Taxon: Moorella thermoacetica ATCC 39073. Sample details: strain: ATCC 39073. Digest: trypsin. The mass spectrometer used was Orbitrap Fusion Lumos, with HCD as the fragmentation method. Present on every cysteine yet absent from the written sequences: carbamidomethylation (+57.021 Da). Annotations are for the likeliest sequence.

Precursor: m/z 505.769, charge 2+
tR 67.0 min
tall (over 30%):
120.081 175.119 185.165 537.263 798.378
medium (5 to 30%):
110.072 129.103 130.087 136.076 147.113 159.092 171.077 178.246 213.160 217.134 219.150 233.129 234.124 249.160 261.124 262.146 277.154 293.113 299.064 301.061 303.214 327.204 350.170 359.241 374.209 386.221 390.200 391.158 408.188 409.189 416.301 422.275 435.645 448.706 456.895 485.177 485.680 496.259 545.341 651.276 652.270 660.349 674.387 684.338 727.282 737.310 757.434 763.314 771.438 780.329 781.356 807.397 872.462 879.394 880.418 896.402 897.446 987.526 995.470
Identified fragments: 147.113 is y1 +K | 390.200 is y4 +GAD | 537.263 is y5 +F | 684.338 is y6 +F | 798.378 is y7 +N | 897.446 is y8 +V | 213.160 is b2 +LV | 327.204 is b3 +N | 129.103 is y1-H2O | 130.087 is y1-NH3 | 781.356 is y7-NH3 | 880.418 is y8-NH3 | 660.349 is b6-H2O | 185.165 is a2 | 409.189 is NFF internal | 120.081 is F immonium
Leading candidate: LVNFFGADK - 0.99
PTMs: none; Elemental formula: C48H71N11O13; Calculated monoisotopic mass: 1009.5233 Da; Explained intensity: 50%; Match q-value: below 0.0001; Order not shown by the fragments: G6-D8